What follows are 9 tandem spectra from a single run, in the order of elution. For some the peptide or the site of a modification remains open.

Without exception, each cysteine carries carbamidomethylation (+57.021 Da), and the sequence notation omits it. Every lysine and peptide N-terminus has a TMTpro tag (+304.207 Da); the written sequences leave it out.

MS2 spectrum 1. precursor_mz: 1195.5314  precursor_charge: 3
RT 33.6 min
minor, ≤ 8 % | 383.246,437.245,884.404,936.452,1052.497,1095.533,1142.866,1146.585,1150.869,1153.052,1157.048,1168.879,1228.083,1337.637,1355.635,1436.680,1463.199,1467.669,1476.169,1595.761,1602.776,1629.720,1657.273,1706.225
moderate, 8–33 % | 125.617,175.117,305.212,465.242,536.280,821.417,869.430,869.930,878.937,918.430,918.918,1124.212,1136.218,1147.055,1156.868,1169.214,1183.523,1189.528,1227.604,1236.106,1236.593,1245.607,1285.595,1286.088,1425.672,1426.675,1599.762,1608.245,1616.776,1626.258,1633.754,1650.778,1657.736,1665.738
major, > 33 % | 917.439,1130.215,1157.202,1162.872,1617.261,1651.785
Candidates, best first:
* CAPSAGS[Phospho]PAAAVGRES[Phospho]PGAAATSSSGPQAQQHR via the M+1 peak	60%
* CAPS[Phospho]AGSPAAAVGRES[Phospho]PGAAATSSSGPQAQQHR via the M+1 peak	20%
* something else	20%
Observed mass: 3583.572 Da (M+1 peak)
Matched peaks for the first candidate: y1 (175.117), intact tag (305.212), a1 (437.245), b1 (465.242), b2 (536.280), b7-H3PO4 (917.439), b16-H3PO4++ (918.430), y10 (1095.533), b9 (1183.523), precursor-NH3+++ (1189.528), b11-H3PO4 (1227.604), y25-NH3++ (1228.083), y26-H3PO4++ (1236.106), y25++ (1236.593), y13-NH3 (1337.637), y14 (1425.672), y14 isotope (1426.675), y30++ (1476.169), y17-NH3 (1633.754), y17 (1650.778), y17 isotope (1651.785)

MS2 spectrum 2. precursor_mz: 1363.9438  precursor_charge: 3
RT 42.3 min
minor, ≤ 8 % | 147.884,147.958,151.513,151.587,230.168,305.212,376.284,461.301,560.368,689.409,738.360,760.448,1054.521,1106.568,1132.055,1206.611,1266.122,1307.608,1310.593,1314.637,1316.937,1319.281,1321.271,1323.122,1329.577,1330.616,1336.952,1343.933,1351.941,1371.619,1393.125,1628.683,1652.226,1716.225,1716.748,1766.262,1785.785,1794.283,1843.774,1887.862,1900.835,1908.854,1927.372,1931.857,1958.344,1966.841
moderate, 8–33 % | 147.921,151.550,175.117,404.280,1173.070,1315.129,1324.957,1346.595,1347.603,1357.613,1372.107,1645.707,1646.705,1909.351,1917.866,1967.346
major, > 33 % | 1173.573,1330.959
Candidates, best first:
* VGVEASEETPQ[Deamidated]TSSSSARPGT[Phospho]PSDHQSQEASQFER via the M+1 peak	30%
* VGVEASEETPQTSSSSARPGT[Phospho]PSDHQSQEASQFER via the M+2 peak	25%
* VGVEASEETPQTS[Phospho]SSSARPGTPSDHQSQEASQFER via the M+2 peak	5%
* VGVEASEETPQTSS[Phospho]SSARPGTPSDHQSQEASQFER via the M+2 peak	5%
* something else	35%
Observed mass: 4088.810 Da (M+1 peak)
Matched peaks for the first candidate: y1 (175.117), intact tag (305.212), a1 (376.284), b1 (404.280), b2 (461.301), b3 (560.368), b4 (689.409), b5 (760.448), b20++ (1132.055), b21-H3PO4++ (1173.573), b9 (1206.611), b24-H3PO4++ (1323.122), y11-NH3 (1329.577), y11 (1346.595), y11 isotope (1347.603), precursor-H2O+++ (1357.613), b24++ (1372.107), y26-H3PO4++ (1393.125), y14-NH3 (1628.683), y14 (1645.707), y14 isotope (1646.705), y32-H3PO4++ (1716.225), y34-H3PO4++ (1794.283), b34-H3PO4++ (1908.854), b34-H3PO4++ isotope (1909.351)

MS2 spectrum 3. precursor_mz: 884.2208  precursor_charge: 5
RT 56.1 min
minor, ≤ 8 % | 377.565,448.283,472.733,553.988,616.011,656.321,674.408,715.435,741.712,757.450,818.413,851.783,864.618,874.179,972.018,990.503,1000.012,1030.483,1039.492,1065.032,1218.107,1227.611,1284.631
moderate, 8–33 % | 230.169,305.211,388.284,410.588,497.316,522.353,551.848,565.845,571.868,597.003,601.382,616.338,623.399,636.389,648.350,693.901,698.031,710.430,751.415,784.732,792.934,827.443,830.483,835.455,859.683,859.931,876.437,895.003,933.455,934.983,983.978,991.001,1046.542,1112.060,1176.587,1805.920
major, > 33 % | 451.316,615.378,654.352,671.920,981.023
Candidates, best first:
* KQQHVISTEEGDMMETNS[Phospho]T[Phospho]DDEKSTAK via the M+1 peak	90%
Molecular formula: C153[13C]28H301N39[15N]8O70P2S2; Calculated monoisotopic mass: 4415.1057 Da; Intensity explained: 75%; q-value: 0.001; Observed mass: 4416.068 Da (M+1 peak)
Matched peaks: intact tag (305.211), b4+++ (377.565), b5+++ (410.588), b6+++ (448.283), y1 (451.316), b3++ (497.316), y2 (522.353), b9+++ (553.988), b4++ (565.845), y5++ (571.868), b10+++ (597.003), b5++ (615.378), b11+++ (616.011), y3 (623.399), y6++ (636.389), b12+++ (654.352), b6++ (671.920), y7++ (693.901), b13+++ (698.031), y4 (710.430), b7++ (715.435), b14+++ (741.712), y8++ (751.415), b8-NH3++ (757.450), b15+++ (784.732), y9-H3PO4++ (792.934), b16+++ (818.413), b9++ (830.483), y10-H3PO4++ (876.437), b10++ (895.003), y11-H3PO4++ (933.455), b12-H2O++ (972.018), b12++ (981.023), y12-H3PO4++ (983.978), b13++ (1046.542), b14++ (1112.060), b15++ (1176.587), b16-H2O++ (1218.107)

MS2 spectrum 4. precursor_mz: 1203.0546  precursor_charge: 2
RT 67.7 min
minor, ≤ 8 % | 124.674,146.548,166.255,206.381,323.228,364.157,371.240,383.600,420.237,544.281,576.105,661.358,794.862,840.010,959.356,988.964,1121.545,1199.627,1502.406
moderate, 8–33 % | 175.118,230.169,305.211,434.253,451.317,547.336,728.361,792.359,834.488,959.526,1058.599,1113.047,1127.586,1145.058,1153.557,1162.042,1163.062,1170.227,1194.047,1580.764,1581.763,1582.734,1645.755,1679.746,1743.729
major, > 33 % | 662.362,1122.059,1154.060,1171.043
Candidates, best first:
* ELDPSLVSANDS[Phospho]PSGM[Oxidation]QTR via the M+1 peak	65%
* ELDPSLVSAN[Deamidated]DS[Phospho]PSGM[Oxidation]QTR	20%
* something else	15%
Observed mass: 2404.095 Da (M+1 peak)
Matched peaks for the first candidate: y1 (175.118), intact tag (305.211), b1 (434.253), y5-CH4SO (544.281), b2 (547.336), b3 (662.362), y7-CH4SO (728.361), y7 (792.359), y8 (959.356), b6 (959.526), b7 (1058.599), precursor-H3PO4++ (1153.557), precursor-H3PO4++ isotope (1154.060)

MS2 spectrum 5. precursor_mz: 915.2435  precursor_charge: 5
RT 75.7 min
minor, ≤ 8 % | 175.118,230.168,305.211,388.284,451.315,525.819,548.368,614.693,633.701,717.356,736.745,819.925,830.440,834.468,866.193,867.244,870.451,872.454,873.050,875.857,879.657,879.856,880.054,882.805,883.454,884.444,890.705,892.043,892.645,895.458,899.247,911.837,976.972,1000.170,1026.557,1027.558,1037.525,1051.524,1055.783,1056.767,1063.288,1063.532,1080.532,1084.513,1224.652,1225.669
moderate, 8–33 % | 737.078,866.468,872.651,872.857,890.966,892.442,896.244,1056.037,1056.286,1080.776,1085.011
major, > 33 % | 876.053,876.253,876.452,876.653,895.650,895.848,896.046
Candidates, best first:
* NRPPLPAGTNS[Phospho]KGPPDFS[Phospho]SDEEREPTPVLGSGAAAAGR via the M+1 peak	15%
* NRPPLPAGTNS[Phospho]KGPPDFSS[Phospho]DEEREPTPVLGSGAAAAGR via the M+1 peak	15%
* NRPPLPAGTNSKGPPDFS[Phospho]S[Phospho]DEEREPTPVLGSGAAAAGR via the M+1 peak	10%
* NRPPLPAGT[Phospho]NSKGPPDFS[Phospho]SDEEREPTPVLGSGAAAAGR via the M+1 peak	5%
* something else	55%
Observed mass: 4571.181 Da (M+1 peak)
Matched peaks for the first candidate: y1 (175.118), intact tag (305.211), b7++ (525.819), y9 (717.356), y17++ (819.925), y10 (830.440), y18++ (884.444), y12 (1026.557), y12 isotope (1027.558), y14 (1224.652)

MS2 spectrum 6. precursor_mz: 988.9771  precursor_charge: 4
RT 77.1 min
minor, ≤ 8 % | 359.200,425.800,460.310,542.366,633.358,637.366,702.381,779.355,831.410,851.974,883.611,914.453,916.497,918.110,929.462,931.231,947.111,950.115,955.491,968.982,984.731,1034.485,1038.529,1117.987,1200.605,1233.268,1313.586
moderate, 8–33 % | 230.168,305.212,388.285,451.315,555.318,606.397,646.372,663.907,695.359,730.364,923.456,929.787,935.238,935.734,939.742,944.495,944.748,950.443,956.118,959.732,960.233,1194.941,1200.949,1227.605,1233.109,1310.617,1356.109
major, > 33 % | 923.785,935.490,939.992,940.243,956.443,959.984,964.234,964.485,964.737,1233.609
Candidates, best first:
* KLS[Phospho]SS[Phospho]SEPYEEDEFNDDQSIKK via the M+1 peak	25%
* KLS[Phospho]SSS[Phospho]EPYEEDEFNDDQSIKK via the M+1 peak	25%
* KLS[Phospho]S[Phospho]SSEPYEEDEFNDDQSIKK via the M+1 peak	25%
* something else	25%
Observed mass: 3951.879 Da (M+1 peak)
Matched peaks for the first candidate: intact tag (305.212), b2++ (425.800), y1 (451.315), b3-H3PO4++ (460.310), y4++ (542.366), y5++ (606.397), y6++ (663.907), b7-H3PO4++ (695.359), y9++ (851.974), y2 (883.611), y10++ (916.497), precursor-H3PO4++++ (964.234), precursor-H3PO4++++ isotope (964.485), precursor-H3PO4++++ 2nd isotope (964.737), y12++ (1038.529), y15++ (1233.109), y15++ isotope (1233.609)

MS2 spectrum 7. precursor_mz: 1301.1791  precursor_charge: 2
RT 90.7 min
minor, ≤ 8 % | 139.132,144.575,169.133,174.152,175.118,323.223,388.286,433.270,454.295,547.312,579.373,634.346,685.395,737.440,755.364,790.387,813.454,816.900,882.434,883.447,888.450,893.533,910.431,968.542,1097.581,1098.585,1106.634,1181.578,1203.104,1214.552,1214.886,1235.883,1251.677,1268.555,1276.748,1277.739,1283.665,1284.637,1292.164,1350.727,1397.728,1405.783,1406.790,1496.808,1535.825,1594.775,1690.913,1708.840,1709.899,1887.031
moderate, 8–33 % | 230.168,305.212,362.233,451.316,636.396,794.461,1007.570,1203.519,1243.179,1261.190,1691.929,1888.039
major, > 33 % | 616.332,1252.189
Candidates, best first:
* GAGGS[Phospho]PVGVEEGLVNVGTGQK via the M+1 peak	99%
Molecular formula: C96[13C]14H185N26[15N]4O39P; Calculated monoisotopic mass: 2599.3504 Da; Intensity explained: 63%; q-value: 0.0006; Observed mass: 2600.344 Da (M+1 peak)
Matched peaks: intact tag (305.212), b1 (362.233), b2 (433.270), y1 (451.316), b4 (547.312), y2 (579.373), b5-H3PO4 (616.332), y3 (636.396), y4 (737.440), y5 (794.461), a7 (882.434), y6 (893.533), b7 (910.431), b9-H3PO4 (968.542), y7 (1007.570), b10-H3PO4 (1097.581), b10-H3PO4 isotope (1098.585), y8 (1106.634), precursor-H3PO4++ (1251.677), precursor-H3PO4++ isotope (1252.189), y10 (1276.748), precursor-NH3++ (1292.164), y11 (1405.783), y11 isotope (1406.790), y14 (1690.913), y14 isotope (1691.929), y16 (1887.031), y16 isotope (1888.039)

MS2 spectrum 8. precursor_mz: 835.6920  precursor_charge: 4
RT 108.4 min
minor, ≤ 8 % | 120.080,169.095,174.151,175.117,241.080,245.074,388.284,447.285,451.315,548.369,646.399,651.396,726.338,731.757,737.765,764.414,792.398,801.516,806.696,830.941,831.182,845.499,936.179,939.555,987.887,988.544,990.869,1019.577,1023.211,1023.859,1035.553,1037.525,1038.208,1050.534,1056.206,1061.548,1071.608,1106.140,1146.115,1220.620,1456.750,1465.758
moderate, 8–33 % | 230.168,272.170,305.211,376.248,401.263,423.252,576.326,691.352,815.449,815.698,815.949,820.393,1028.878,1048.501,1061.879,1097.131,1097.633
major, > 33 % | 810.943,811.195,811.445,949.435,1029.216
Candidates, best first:
* AAEDEEVPAFFKNLGSGS[Phospho]PKPR via the M+1 peak	75%
* AAEDEEVPAFFKNLGS[Phospho]GSPKPR via the M+1 peak	20%
Observed mass: 3338.739 Da (M+1 peak)
Matched peaks for the first candidate: Imm-F (120.080), y1 (175.117), y2 (272.170), intact tag (305.211), b1 (376.248), y4++ (401.263), b2 (447.285), b3 (576.326), b4 (691.352), y15+++ (764.414), a5 (792.398), y4 (801.516), precursor-H3PO4++++ (810.943), precursor-H3PO4++++ isotope (811.195), precursor-H3PO4++++ 2nd isotope (811.445), b5 (820.393), precursor-H2O++++ (830.941), precursor-NH3++++ (831.182), y12-H3PO4++ (939.555), b6 (949.435), y12++ (988.544), b7 (1048.501), y8-H3PO4 (1071.608), y15-H3PO4++ (1097.131), y15-H3PO4++ isotope (1097.633), y15++ (1146.115), b18-H3PO4++ (1220.620)

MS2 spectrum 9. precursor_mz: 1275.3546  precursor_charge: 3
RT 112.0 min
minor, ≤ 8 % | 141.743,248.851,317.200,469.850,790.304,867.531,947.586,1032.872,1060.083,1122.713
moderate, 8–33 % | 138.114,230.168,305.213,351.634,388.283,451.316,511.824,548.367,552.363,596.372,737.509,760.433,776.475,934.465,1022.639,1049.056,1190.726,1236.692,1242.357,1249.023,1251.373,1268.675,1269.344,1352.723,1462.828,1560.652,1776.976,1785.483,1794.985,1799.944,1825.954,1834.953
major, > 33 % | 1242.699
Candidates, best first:
* KLGDVS[Phospho]PTQIDVSQFGSFKEDTK via the M+1 peak	40%
* KLGDVS[Phospho]PTQ[Deamidated]IDVSQFGSFKEDTK	25%
* KLGDVS[Phospho]PTQIDVSQ[Deamidated]FGSFKEDTK	20%
* something else	15%
Observed mass: 3823.042 Da (M+1 peak)
Matched peaks for the first candidate: intact tag (305.213), y1 (451.316), b4++ (511.824), y2 (552.363), b1 (737.509), y8++ (760.433), b4 (1022.639), b6-H3PO4 (1190.726), precursor-H3PO4+++ (1242.357), precursor-H3PO4+++ isotope (1242.699), precursor-NH3+++ (1269.344), y7 (1462.828), y10-H2O (1776.976), y10 (1794.985), b11-NH3 (1825.954)

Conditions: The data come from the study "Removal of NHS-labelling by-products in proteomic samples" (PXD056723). The study covers Homo sapiens and Bos taurus. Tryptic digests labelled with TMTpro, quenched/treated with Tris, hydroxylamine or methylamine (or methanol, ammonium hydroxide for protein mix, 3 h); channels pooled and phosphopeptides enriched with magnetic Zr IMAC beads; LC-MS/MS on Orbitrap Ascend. The sample: strain: Expi293; material: cell line tryptic peptides; treatment: pooled quench conditions; extract: phosphopeptide enriched (Zr IMAC); pooled channels: Tris, hydroxylamine, methylamine quench. The proteins underwent trypsin digestion. Fragmentation was carried out by HCD, with Orbitrap Ascend as the instrument.